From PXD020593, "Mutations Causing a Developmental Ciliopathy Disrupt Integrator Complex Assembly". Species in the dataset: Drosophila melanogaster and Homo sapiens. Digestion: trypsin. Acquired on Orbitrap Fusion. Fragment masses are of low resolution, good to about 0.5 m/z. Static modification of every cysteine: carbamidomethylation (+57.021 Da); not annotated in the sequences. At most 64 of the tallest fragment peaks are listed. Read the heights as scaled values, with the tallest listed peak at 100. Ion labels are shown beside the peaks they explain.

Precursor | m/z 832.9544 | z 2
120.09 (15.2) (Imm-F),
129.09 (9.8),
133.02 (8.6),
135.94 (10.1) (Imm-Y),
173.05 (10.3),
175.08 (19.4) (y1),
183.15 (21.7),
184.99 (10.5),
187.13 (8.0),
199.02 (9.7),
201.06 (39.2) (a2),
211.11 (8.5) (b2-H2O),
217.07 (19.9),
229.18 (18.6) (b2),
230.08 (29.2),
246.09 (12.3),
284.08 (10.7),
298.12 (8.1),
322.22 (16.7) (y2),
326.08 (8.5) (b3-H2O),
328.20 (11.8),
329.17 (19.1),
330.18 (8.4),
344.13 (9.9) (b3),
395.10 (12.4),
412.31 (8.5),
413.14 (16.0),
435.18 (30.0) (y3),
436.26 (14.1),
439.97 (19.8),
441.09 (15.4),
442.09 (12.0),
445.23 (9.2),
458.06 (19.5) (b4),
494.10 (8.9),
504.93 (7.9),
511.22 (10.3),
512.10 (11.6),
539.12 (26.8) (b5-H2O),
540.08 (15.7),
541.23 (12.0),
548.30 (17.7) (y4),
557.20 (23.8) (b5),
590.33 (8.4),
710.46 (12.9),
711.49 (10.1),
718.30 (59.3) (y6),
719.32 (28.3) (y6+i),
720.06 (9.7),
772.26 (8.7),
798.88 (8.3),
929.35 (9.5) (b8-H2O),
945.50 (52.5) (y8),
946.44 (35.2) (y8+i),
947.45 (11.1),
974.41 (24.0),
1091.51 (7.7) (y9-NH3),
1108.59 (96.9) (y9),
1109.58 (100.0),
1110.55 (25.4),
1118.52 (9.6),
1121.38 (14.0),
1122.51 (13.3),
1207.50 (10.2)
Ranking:
#1 EVDNVYNLGLILFR (high)
Mods: none | Formula: C77H121N19O22 | Monoisotopic mass: 1663.8934 Da | Share of listed intensity explained: 46% | Stretches of unproven order: E1-V2, N7-L8, G9-L10